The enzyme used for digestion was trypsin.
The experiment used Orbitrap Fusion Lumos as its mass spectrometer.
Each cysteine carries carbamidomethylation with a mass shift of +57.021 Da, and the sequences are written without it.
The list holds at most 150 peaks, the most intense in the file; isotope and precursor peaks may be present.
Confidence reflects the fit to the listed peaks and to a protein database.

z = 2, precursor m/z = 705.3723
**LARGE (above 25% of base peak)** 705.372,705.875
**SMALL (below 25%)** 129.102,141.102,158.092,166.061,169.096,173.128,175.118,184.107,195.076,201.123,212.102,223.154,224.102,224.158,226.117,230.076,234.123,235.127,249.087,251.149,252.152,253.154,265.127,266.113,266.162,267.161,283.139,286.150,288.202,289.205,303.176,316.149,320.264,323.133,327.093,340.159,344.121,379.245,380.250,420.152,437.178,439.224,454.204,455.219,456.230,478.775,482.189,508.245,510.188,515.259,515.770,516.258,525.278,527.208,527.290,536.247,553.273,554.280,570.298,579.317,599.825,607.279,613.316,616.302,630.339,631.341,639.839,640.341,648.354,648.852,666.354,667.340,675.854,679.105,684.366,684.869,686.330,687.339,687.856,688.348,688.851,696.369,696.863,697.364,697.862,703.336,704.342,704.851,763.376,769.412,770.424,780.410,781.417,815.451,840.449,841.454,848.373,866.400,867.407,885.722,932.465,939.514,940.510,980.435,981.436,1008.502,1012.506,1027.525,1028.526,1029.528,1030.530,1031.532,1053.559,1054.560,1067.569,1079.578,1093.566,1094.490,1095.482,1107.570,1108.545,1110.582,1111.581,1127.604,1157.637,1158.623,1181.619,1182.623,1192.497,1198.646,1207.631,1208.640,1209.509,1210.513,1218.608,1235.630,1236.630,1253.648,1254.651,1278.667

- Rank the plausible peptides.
  NPAGNVARPMVQR (99%)

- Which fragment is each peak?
  141.102 PA-28 internal, 158.092 y1-17, 169.096 PA internal, 175.118 y1, 184.107 a2, 195.076 b2-17, 212.102 b2, 226.117 PAG internal, 265.127 b3-18, 266.113 b3-17, 283.139 b3, 286.150 y2-17, 303.176 y2, 323.133 b4-17, 340.159 b4, 437.178 b5-17, 454.204 b5, 478.775 y8^2+, 525.278 a6, 527.290 y9-17^2+, 536.247 b6-17, 553.273 b6, 554.280 b6 isotope, 599.825 y11^2+, 607.279 b7-17, 613.316 y5-17, 630.339 y5, 631.341 y5 isotope, 639.839 y12-17^2+, 640.341 y12-17^2+ isotope, 648.354 y12^2+, 648.852 y12^2+ isotope, 696.369 precursor-18^2+, 696.863 precursor-17^2+, 697.364 precursor-17^2+ isotope, 697.862 precursor-17^2+ 2nd isotope, 705.372 precursor^2+, 705.875 precursor^2+ isotope, 763.376 b8-17, 769.412 y6-17, 780.410 b8, 781.417 b8 isotope, 840.449 y7-17, 841.454 y7-17 isotope, 939.514 y8-17, 940.510 y8-17 isotope, 1008.502 b10, 1053.559 y9-17, 1054.560 y9-17 isotope, 1079.578 a11, 1107.570 b11, 1110.582 y10-17, 1111.581 y10-17 isotope, 1127.604 y10, 1181.619 y11-17, 1182.623 y11-17 isotope, 1198.646 y11, 1207.631 a12, 1208.640 a12 isotope, 1218.608 b12-17, 1235.630 b12, 1236.630 b12 isotope, 1278.667 y12-17
Probably co-isolated: SLDNNYSTPNER [z=2] - 201.123 b2, 316.149 b3, 515.259 y4, 616.302 y5, 703.336 y6, 866.400 y7, 980.435 y8, 1094.490 y9, 1209.509 y10